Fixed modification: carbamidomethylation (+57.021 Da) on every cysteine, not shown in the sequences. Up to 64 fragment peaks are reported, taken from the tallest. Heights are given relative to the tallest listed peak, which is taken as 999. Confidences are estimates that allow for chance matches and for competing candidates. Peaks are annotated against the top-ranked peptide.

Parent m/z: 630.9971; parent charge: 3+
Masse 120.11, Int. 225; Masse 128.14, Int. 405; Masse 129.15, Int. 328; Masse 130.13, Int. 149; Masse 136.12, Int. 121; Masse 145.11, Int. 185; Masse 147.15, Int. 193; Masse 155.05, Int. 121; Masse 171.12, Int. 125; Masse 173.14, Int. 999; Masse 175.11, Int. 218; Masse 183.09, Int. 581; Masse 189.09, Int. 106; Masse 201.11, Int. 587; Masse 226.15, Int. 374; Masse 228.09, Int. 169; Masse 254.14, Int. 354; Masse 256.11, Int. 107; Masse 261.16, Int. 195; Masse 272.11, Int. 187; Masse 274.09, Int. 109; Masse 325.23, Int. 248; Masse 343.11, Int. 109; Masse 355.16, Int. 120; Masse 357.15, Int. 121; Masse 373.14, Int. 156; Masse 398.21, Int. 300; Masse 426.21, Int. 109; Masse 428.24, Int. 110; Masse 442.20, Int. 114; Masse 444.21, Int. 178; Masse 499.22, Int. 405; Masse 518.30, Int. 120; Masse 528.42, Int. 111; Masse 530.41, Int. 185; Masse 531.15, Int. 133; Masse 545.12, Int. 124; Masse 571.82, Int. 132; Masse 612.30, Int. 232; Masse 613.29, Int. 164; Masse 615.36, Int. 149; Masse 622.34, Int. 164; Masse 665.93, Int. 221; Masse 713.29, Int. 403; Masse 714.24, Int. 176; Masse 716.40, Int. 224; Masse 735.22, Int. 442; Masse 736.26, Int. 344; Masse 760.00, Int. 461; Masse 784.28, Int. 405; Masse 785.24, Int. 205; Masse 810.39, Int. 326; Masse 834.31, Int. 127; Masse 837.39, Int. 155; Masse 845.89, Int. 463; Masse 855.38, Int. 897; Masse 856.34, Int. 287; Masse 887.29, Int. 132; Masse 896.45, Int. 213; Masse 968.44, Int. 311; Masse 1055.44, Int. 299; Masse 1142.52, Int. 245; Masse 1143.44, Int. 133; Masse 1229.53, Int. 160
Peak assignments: y1 +K (147.15) | y2 +N (261.16) | y3 +H (398.21) | y4 +T (499.22) | y5 +L (612.30) | y6 +T (713.29) | y6++ (357.15) | y7 +A (784.28) | y8 +A (855.38) | y8++ (428.24) | y9 +I (968.44) | y10 +S (1055.44) | y10++ (528.42) | y11 +S (1142.52) | y11++ (571.82) | y12 +S (1229.53) | y12++ (615.36) | y13++ +T (665.93) | y13+++ (444.21) | y14++ +T (716.40) | y15++ +S (760.00) | y16++ +T (810.39) | y17++ +A (845.89) | y18++ +T (896.45) | b2 +VT (201.11) | b3 +A (272.11) | b4 +T (373.14) | b2-H2O (183.09) | b3-H2O (254.14) | b4-H2O (355.16) | b5-H2O (442.20) | a2 (173.14) | y6 isotope (714.24) | y7 isotope (785.24) | y8 isotope (856.34) | y11 isotope (1143.44)
Candidates:
1) VTATSTTSSSIAATLTHNK (99%)
Intensity explained: 67% | Bond coverage: 18 of 18 | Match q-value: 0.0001 | Stretches of unproven order: none

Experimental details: The study's record names Drosophila melanogaster and Homo sapiens. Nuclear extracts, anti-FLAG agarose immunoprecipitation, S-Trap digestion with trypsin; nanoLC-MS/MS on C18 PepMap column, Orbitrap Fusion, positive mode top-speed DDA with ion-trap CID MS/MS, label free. Conditions of this sample: strain: S2. Peptides were produced with trypsin as the protease. Data were collected on Orbitrap Fusion. Expect fragment mass errors of up to 0.5 m/z.